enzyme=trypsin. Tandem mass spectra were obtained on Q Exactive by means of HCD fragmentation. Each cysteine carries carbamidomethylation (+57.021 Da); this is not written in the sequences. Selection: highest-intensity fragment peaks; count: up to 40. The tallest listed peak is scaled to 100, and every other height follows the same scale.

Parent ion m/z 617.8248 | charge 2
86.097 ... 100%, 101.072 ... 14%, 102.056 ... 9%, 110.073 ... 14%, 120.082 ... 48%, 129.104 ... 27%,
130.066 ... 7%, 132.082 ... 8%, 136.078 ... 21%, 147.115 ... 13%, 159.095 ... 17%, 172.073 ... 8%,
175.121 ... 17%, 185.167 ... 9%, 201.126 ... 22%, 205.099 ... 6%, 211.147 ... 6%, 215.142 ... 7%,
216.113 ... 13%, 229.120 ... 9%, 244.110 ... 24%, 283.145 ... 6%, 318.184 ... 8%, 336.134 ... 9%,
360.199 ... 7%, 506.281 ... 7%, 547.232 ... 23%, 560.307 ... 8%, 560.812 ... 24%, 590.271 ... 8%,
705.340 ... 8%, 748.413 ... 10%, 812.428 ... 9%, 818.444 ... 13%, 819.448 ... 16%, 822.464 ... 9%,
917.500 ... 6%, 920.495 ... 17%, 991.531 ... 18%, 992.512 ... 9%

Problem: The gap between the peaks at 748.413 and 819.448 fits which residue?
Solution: That is a gap of 71.035, so it matches alanine (A) (residue mass 71.037).

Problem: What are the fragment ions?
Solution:
175.121 → y1
506.281 → y4
748.413 → y6
819.448 → y7
920.495 → y8
991.531 → y9
244.110 → b2
216.113 → a2
86.097 → immonium L/I
102.056 → immonium E
159.095 → immonium W

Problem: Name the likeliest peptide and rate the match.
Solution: GWATAELIMSR - 0.99

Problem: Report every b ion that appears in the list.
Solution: b2.

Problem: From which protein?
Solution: BOS complex subunit TMEM147 (TMEM147, Q9BVK8), residues 105 to 115.

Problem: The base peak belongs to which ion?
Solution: m/z 86.097 is assigned as immonium L/I, that is, the immonium ion of leucine or isoleucine.

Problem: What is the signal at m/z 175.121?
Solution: m/z 175.121 represents y1, namely the last residue (R), charge 1+.